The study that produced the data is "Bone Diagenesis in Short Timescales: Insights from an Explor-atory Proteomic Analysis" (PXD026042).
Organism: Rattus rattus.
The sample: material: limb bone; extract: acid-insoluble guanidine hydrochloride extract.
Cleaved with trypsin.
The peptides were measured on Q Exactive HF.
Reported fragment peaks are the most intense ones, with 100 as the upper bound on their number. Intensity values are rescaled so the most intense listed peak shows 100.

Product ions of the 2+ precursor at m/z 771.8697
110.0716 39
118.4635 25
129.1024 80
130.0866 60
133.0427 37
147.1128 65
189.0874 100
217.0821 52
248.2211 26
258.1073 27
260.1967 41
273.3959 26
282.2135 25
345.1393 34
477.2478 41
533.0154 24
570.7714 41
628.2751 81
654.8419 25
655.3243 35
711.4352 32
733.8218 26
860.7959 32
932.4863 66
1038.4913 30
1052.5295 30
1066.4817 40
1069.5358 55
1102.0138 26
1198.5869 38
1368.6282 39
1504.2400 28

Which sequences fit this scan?
SEQEHGRLEGC(cam)LK
Estimated confidence: 99%
Other candidates: none

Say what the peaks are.
147.1128 (y1), 260.1967 (y2), 477.2478 (y4), 932.4863 (y8), 1069.5358 (y9), 1198.5869 (y10), 217.0821 (b2), 345.1393 (b3), 1066.4817 (b9), 129.1024 (y1-H2O), 130.0866 (y1-NH3), 1052.5295 (y9-NH3), 655.3243 (y11-NH3 2+), 189.0874 (a2), 1038.4913 (a9), 258.1073 (int(EQ)), 110.0716 (immonium H), 133.0427 (immonium C(cam))

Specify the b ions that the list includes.
b2, b3 and b9.

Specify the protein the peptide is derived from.
C-type lectin domain family 11 member A (Clec11a, O88201, Rattus norvegicus), residues 172 to 184.